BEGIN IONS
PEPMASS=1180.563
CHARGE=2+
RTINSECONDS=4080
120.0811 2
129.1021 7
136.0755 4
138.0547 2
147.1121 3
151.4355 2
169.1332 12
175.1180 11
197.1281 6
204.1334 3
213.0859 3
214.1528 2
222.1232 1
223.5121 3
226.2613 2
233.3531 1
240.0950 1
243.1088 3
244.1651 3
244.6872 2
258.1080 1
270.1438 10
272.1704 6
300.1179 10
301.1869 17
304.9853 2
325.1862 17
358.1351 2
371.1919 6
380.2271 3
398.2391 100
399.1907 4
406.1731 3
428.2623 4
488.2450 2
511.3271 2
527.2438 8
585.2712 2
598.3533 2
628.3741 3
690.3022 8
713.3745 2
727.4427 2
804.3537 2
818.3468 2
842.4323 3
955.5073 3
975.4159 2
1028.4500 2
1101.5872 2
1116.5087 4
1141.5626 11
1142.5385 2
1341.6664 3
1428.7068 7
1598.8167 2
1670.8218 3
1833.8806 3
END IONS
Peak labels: 147.1121 is y1 | 204.1334 is y2 | 301.1869 is y3 | 398.2391 is y4 | 511.3271 is y5 | 598.3533 is y6 | 713.3745 is y7 | 842.4323 is y8 | 955.5073 is y9 | 1141.5626 is y11 | 1341.6664 is y13 | 1428.7068 is y14 | 1670.8218 is y16 | 1833.8806 is y17 | 300.1179 is b3 | 399.1907 is b4 | 527.2438 is b5 | 690.3022 is b6 | 804.3537 is b7 | 129.1021 is y1-H2O | 380.2271 is y4-H2O | 371.1919 is a4 | 169.1332 is int(PV-CO) | 197.1281 is int(PV) | 213.0859 is int(DP) | 243.1088 is int(NQ) | 325.1862 is int(PVQ) | 406.1731 is int(QYN) | 488.2450 is int(PVQY) | 136.0755 is imm. Y
Proposed peptide: SDPVQYNQSSLGEIEDSLPPGK 0.99
Modified residues: none
Elemental formula: C101H158N26O39
Calculated monoisotopic mass: 2359.1179 Da
Backbone bonds with an ion: 17 of 21
From protein: Intermembrane lipid transfer protein VPS13A (Vps13a, Q5H8C4)
Organism: Mus musculus
Observed mass: 2359.111 Da

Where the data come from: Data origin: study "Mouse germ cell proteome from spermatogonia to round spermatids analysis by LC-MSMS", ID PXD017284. This one is from Mus musculus. Recorded for this sample: material: male germ cells; time: round spermatids; fraction: fraction 1. Digestion protease: trypsin. Instrument: Q Exactive HF, HCD.